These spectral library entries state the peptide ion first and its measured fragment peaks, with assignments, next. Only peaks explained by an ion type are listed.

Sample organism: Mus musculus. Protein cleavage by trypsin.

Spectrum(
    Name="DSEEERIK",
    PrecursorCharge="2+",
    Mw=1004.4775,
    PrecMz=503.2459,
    peak_list=[(102.055, 384, "E immonium"), (112.087, 363, "R-NH3 immonium"), (129.102, 999, "y1-H2O"), (130.086, 358, "y1-NH3"), (147.113, 519, "y1"), (175.072, 588, "a2"), (185.055, 360, "b2-H2O"), (203.066, 251, "b2"), (314.098, 258, "b3-H2O"), (393.211, 382, "y6-H2O++"), (402.217, 216, "y6++"), (416.299, 174, "y3"), (445.731, 501, "y7++"), (494.242, 672, "parent-H2O++"), (494.737, 202, "parent-NH3++"), (528.320, 207, "y4-NH3"), (545.340, 612, "y4"), (674.384, 704, "y5"), (746.296, 168, "b6"), (785.419, 235, "y6-H2O"), (803.415, 810, "y6")]
)
Estimated probability: 99%